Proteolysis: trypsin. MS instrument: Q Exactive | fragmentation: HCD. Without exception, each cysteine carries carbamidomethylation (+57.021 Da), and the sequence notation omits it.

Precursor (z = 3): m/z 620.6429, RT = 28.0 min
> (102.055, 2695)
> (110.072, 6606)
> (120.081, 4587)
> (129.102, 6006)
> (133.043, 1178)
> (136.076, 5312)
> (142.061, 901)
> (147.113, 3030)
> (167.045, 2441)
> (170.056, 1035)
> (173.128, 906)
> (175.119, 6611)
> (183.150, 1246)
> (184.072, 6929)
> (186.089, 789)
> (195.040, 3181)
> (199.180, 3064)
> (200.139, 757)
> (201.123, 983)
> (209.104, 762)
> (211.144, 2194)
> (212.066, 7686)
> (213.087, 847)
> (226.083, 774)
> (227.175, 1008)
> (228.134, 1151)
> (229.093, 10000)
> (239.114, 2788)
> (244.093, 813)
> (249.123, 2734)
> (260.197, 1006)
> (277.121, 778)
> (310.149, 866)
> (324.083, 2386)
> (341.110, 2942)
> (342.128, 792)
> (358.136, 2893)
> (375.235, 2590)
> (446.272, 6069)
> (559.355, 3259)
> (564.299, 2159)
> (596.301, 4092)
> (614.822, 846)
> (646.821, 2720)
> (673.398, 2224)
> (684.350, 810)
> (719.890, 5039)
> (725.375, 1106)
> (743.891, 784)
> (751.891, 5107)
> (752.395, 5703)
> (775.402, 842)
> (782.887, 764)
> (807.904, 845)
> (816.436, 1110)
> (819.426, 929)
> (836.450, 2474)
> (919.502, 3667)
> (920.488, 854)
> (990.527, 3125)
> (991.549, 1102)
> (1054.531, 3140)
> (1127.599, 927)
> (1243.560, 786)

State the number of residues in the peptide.
It contains 16 residues.

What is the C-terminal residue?
Arginine (R).

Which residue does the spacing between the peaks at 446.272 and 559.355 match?
The match is leucine or isoleucine (L/I): gap 113.083, residue mass 113.084.

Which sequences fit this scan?
NNEPLTHAM(ox)YNLASLR (high)

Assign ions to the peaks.
102.055  immonium E
110.072  immonium H
136.076  immonium Y
173.128  int SL-CO
175.119  y1
183.150  int PL-CO
200.139  int NL-CO
201.123  int SL
209.104  int HA
211.144  int PL
212.066  b2-NH3
226.083  int NE-H2O
228.134  int NL
229.093  b2
239.114  int TH
244.093  int NE
310.149  int THA
341.110  b3-NH3
358.136  b3
375.235  y3
446.272  y4
559.355  y5
564.299  y10-CH4SO 2+
596.301  y10 2+
614.822  y11-CH4SO 2+
646.821  y11 2+
673.398  y6
719.890  y13-CH4SO 2+
751.891  y13 2+
752.395  y13 2+ isotope
807.904  y14-NH3 2+
919.502  y8-CH4SO
1054.531  y9
1127.599  y10-CH4SO

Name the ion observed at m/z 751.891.
m/z 751.891 corresponds to y13 2+, i.e. the last 13 residues (PLTHAMYNLASLR), charge 2+.

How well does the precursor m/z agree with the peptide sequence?
Theoretical m/z 620.6405; mass error +3.9 ppm.